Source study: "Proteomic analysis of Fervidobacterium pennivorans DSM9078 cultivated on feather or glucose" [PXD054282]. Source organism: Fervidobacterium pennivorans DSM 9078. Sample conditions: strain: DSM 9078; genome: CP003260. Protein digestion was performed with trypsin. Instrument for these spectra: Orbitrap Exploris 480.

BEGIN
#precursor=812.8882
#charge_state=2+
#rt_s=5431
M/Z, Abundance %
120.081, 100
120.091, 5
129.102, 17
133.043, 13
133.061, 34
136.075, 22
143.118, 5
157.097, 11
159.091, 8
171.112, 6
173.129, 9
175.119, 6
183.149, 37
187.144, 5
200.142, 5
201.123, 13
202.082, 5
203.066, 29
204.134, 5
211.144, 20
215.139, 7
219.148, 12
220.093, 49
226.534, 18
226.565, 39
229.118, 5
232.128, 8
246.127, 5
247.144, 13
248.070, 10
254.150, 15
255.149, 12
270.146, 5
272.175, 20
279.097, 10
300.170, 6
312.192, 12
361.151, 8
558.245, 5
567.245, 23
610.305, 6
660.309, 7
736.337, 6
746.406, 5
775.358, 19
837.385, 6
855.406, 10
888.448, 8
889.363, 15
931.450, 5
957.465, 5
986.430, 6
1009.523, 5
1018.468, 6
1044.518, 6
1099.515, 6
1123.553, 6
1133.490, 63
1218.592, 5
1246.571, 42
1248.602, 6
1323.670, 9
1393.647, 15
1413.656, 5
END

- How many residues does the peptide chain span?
  Length: 15 residues.

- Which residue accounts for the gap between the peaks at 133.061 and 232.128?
  A difference of 99.067 is observed; it matches valine (V), residue mass 99.068.

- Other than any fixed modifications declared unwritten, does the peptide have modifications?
  Negative.

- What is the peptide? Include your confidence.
  FPHIDSGTYDIFVGG 0.99

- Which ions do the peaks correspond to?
  immonium F 120.081 | internal VG-28 129.102 | y2 133.061 | immonium Y 136.075 | internal VG 157.097 | internal ID-28 201.123 | internal DS 203.066 | internal FV-28 219.148 | internal ID 229.118 | y3 232.128 | internal FV 247.144 | internal YD 279.097 | b10-18^2 558.245 | b10^2 567.245 | b5 610.305 | b7-18 736.337 | b14^2 775.358 | b8-18 837.385 | b8 855.406 | b9 1018.468 | b10 1133.490 | b11 1246.571 | b12 1393.647